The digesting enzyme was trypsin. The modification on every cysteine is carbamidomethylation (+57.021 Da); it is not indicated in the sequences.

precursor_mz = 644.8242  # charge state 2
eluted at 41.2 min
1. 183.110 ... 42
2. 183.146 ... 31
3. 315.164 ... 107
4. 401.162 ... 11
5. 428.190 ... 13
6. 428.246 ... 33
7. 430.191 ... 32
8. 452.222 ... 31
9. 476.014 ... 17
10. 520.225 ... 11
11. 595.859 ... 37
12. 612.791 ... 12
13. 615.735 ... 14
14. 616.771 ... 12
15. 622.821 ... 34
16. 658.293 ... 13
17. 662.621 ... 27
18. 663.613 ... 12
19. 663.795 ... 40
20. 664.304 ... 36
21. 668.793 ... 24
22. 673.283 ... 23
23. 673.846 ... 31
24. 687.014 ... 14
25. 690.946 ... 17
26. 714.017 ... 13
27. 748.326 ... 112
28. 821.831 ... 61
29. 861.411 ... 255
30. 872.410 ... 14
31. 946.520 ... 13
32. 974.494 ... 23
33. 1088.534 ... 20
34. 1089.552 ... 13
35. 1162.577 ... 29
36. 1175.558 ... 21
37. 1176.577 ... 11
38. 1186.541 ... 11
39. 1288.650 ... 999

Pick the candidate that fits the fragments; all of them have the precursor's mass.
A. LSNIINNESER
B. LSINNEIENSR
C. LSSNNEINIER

Best fit: A
Totals of matched b and y ions: 7 for A, 4 for B and 3 for C.

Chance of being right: 99%
Peak annotations: y6 748.326; y7 861.411; y8 974.494; y9 1088.534; y10 1175.558; b3 315.164; b4 428.246; b2-18 183.110; p 1288.650